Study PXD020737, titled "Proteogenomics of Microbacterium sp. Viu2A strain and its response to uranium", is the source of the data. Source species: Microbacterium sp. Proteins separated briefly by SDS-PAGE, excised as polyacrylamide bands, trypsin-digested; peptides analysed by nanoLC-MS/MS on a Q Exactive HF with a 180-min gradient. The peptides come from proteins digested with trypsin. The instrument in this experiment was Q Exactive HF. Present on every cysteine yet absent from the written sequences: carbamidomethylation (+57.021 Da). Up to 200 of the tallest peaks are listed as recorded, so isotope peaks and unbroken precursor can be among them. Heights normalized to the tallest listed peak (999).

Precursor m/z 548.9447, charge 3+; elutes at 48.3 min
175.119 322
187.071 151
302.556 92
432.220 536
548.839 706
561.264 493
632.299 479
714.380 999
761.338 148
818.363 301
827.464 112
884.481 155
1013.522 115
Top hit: IRELSDIGEAEGAER
Reliability: 0.99
Formula: C67H113N21O27
Precursor mass error: +0.5 ppm
Explained intensity: 83%
Observed mass: 1643.812 Da
Assigned peaks: y1 at 175.119, y4 at 432.220, y5 at 561.264, y6 at 632.299, y7 at 761.338, y8 at 818.363, b6 at 714.380, b7 at 827.464, b8 at 884.481, b9 at 1013.522, internal GE at 187.071